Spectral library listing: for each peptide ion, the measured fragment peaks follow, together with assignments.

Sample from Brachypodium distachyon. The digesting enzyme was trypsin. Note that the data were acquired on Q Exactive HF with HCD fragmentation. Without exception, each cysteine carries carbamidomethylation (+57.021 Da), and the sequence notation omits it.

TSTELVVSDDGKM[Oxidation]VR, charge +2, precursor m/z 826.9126
110.072 12
126.056 9
129.102 31
136.076 6
138.055 20
147.113 6
168.066 16
171.076 7 b2-H2O
175.119 18 y1
189.087 6 b2
204.087 14
213.088 7
214.828 41
231.098 10
272.125 9 b3-H2O
302.630 10
302.674 6
326.172 11 internal TEL-H2O
344.182 13 internal TEL
365.221 8
383.158 9
391.177 7
401.167 19 b4-H2O
419.178 22 b4
436.259 7
461.209 6
462.216 6 y8 2+
496.244 12
504.265 7 a5
514.252 19 b5-H2O
530.282 7
532.263 21 b5
542.341 7 y5-CH4SO
566.301 8
586.313 5
595.310 9
606.342 11 y5
609.277 5
613.322 15 b6-H2O
631.331 12 b6
657.370 6 y6-CH4SO
683.486 5
720.247 11
721.366 11 y6
761.419 12
762.423 100
766.086 5
772.394 7 y7-CH4SO
794.909 8 parent-CH4SO 2+
809.399 6
818.409 6
836.400 13 y7
859.431 20 y8-CH4SO
860.415 8
923.428 52 y8
958.493 27 y9-CH4SO
979.993 5
1022.495 59 y9
1057.562 18 y10-CH4SO
1121.565 30 y10
1170.643 5 y11-CH4SO
1234.637 9 y11
1249.176 6
1291.623 6
Probability correct: 99%

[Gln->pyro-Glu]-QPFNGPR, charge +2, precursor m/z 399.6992
110.072 2
112.087 7 imm R-NH3
115.087 4
116.071 3
120.081 38 imm F
129.102 4
130.086 1
136.076 5
140.082 2
143.118 3
147.113 2
156.113 3
157.109 7 y1-H2O
157.133 3
158.092 7 y1-NH3
171.113 3
175.119 23 y1
181.097 15 a2
183.149 4
201.123 1
209.092 15 b2
211.144 3
215.060 2
217.097 5
225.171 9
230.078 2
242.198 5
253.166 8
255.146 1 y2-NH3
262.119 2
270.192 15
271.174 6
272.171 4 y2
287.099 2
288.203 100
312.163 1 y3-NH3
329.193 17 y3
340.188 1
354.213 3
371.240 27
371.709 2
381.224 5
382.209 6
392.719 6
403.230 3
408.198 2
425.182 2
425.251 3
426.210 12 y4-NH3
442.277 11
443.236 14 y4
454.206 1
455.211 1
457.775 4
497.236 13
514.262 71
532.272 3
573.278 8 y5-NH3
590.305 9 y5
601.273 2
627.345 6
628.339 1
645.357 6
742.411 3
Probability correct: 99%